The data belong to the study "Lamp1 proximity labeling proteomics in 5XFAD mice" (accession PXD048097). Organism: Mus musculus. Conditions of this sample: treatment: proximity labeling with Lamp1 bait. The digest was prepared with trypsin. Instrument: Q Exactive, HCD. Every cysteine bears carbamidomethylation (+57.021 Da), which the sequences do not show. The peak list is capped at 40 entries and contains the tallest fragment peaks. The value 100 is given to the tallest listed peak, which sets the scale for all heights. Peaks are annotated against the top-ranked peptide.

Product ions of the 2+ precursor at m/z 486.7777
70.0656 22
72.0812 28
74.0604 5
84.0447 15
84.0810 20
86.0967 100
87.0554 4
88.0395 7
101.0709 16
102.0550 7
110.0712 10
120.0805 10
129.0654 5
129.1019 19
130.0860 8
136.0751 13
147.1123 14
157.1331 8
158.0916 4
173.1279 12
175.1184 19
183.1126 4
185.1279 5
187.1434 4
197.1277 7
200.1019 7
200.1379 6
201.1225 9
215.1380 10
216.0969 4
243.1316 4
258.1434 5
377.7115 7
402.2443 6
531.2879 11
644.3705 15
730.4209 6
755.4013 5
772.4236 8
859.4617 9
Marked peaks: 175.1184 y1 +R, 402.2443 y3 +NL, 531.2879 y4 +E, 644.3705 y5 +L, 772.4236 y6 +Q, 859.4617 y7 +S, 201.1225 b2 +LS, 158.0916 y1-NH3, 755.4013 y6-NH3, 377.7115 y6-H2O^2, 183.1126 b2-H2O, 173.1279 a2, 215.1380 int(LE-CO), 216.0969 int(SQ), 243.1316 int(LE), 84.0447 imm. E-H2O, 86.0967 imm. L/I, 87.0554 imm. N, 101.0709 imm. Q, 102.0550 imm. E
Peptide call: LSQLENLR (0.99)
PTMs: none
Theoretical neutral mass: 971.5400 Da
Error: +0.9 ppm
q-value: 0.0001
Taxon: Mus musculus
Neutral mass: 971.541 Da
Residues the ladder does not order: N6-L7